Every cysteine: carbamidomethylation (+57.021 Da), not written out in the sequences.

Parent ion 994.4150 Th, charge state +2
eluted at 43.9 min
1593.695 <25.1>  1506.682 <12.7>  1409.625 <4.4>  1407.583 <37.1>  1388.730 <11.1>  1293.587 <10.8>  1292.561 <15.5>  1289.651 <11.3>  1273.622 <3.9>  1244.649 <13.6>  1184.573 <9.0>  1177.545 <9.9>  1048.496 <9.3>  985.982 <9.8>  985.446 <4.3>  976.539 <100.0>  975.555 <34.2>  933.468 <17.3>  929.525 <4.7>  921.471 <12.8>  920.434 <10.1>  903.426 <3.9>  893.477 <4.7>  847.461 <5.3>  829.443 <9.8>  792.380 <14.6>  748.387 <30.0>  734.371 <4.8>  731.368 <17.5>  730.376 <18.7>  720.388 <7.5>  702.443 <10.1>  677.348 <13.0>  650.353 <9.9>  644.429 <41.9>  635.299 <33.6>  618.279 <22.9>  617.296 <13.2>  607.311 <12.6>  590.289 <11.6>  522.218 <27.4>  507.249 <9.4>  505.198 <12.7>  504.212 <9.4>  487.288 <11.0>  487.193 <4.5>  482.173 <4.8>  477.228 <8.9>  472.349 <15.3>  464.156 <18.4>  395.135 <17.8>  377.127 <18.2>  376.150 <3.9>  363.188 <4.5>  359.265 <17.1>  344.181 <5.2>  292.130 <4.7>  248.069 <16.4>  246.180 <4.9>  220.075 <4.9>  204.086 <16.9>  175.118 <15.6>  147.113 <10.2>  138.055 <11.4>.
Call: CSFSVDDEQQDSLNSEK (firm)
PTMs: only the fixed ones
Elemental formula: C79H122N22O36S
Calculated monoisotopic mass: 1986.8113 Da
Precursor mass error: +2.1 ppm
Backbone bonds with an ion: 13 of 16
Order not shown by the fragments: C1-S2, S12-L13, S15-E16
Explained peaks: {"1407.583": "y12", "1593.695": "y14", "464.156": "b4-H2O", "377.127": "b3-H2O", "395.135": "b3", "248.069": "b2", "1292.561": "y11", "792.380": "y7", "677.348": "y6", "1506.682": "y13", "147.113": "y1", "920.434": "y8", "1177.545": "y10", "1048.496": "y9", "477.228": "y4", "220.075": "a2", "482.173": "b4", "363.188": "y3"}

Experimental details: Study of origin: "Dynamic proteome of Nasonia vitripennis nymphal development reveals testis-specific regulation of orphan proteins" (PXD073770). In terms of species, the sample is from Nasonia vitripennis. Digestion enzyme: trypsin. Instrument | Q Exactive HF.